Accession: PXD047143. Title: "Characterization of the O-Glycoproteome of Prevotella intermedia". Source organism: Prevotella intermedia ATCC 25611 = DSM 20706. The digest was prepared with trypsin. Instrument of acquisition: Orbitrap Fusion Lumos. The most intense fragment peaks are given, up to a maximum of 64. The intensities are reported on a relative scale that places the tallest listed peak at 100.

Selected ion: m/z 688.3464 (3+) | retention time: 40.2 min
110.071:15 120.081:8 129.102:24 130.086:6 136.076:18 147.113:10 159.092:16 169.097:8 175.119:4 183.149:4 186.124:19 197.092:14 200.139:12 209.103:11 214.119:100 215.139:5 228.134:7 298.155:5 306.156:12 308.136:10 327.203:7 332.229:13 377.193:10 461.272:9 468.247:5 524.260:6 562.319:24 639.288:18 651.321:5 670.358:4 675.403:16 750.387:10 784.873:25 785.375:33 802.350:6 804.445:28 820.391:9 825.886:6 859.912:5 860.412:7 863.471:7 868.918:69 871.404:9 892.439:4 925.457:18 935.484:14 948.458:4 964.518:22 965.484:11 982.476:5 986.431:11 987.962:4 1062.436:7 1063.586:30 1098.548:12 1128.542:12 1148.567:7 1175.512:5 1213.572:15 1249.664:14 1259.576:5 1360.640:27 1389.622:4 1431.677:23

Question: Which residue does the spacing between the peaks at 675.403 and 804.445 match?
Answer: The gap amounts to 129.042; the matching residue is glutamate (E) at residue mass 129.043.

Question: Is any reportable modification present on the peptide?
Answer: No.

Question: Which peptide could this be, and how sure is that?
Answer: VNIPAHAFDYMELTEGKK, probability 99%

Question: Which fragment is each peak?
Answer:
mz,ion
110.071,H immonium
120.081,F immonium
129.102,y1-H2O
130.086,y1-NH3
136.076,Y immonium
147.113,y1
169.097,internal PA
186.124,a2
197.092,b2-NH3
200.139,internal NI-CO
209.103,internal AH
214.119,b2
215.139,internal LT
228.134,internal NI
306.156,internal PAH
327.203,b3
332.229,y3
377.193,internal PAHA
461.272,y4
468.247,y8++
524.260,internal PAHAF
562.319,y5
639.288,internal PAHAFD
675.403,y6
784.873,y13++
785.375,y13++ M+1
804.445,y7
820.391,y14++
859.912,y15-H2O++
860.412,y15-NH3++
868.918,y15++
925.457,y16++
935.484,y8
948.458,b9-NH3
965.484,b9
982.476,y17++
1098.548,y9
1128.542,b10
1213.572,y10
1259.576,b11
1360.640,y11
1431.677,y12

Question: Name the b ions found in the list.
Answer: b2, b3, b9, b10 and b11.